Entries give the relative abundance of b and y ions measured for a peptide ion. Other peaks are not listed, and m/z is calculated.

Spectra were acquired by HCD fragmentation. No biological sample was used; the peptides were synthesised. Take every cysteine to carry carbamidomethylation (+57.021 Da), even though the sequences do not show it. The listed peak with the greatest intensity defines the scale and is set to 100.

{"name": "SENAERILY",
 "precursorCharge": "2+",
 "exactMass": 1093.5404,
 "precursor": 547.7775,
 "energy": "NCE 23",
 "moz": [182.081,217.082,295.165,331.125,344.156,400.698,402.162,408.249,439.740,457.241,504.261,531.205,564.350,687.306,693.393,764.430,800.390,878.473,913.474],
 "i": [67,62,48,14,6,28,11,3,20,36,3,3,13,16,31,30,88,100,76],
 "assignment": ["y1","b2","y2","b3","b6^2","b7^2","b4","y3","y7^2","b8^2","y8^2","b5","y4","b6","y5","y6","b7","y7","b8"]}

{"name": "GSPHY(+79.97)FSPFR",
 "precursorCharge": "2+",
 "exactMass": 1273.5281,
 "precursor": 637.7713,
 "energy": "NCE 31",
 "moz": [175.119,379.172,419.240,506.272,517.218,565.745,622.202,653.341,769.271,856.303,896.370,1033.429,1130.482],
 "i": [7,4,7,7,31,100,4,16,1,2,24,13,3],
 "assignment": ["y1","b4","y3","y4","y7^2","y8^2","b5","y5","b6","b7","y6","y7","y8"]}

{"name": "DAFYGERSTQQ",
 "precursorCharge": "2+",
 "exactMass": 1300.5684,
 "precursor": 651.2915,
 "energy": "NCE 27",
 "moz": [147.076,187.071,275.135,334.140,376.183,463.215,484.725,497.203,554.225,558.259,619.316,748.358,805.380,839.368,926.400,968.443,1027.448,1115.512,1155.506],
 "i": [38,22,6,61,2,2,10,6,2,18,10,11,100,6,4,69,12,8,21],
 "assignment": ["y1","b2","y2","b3","y3","y4","y8^2","b4","b5","y9^2","y5","y6","y7","b7","b8","y8","b9","y9","b10"]}

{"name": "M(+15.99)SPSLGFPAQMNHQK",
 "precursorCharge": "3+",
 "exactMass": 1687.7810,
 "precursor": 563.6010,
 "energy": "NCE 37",
 "moz": [147.113,235.075,275.171,412.230,477.235,526.273,657.314,785.372,856.409,953.462,1100.531,1157.552,1357.668],
 "i": [37,38,12,29,49,13,22,21,35,100,8,10,8],
 "assignment": ["y1","b2","y2","y3","y8^2","y4","y5","y6","y7","y8","y9","y10","y12"]}

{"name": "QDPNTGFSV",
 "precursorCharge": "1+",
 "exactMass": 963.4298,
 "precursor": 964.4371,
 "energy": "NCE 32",
 "moz": [205.118,244.093,341.146,455.188,510.256,556.236,613.258,721.352,760.326,847.358],
 "i": [12,22,9,10,24,10,15,100,22,9],
 "assignment": ["y2","b2","b3","b4","y5","b5","b6","y7","b7","b8"]}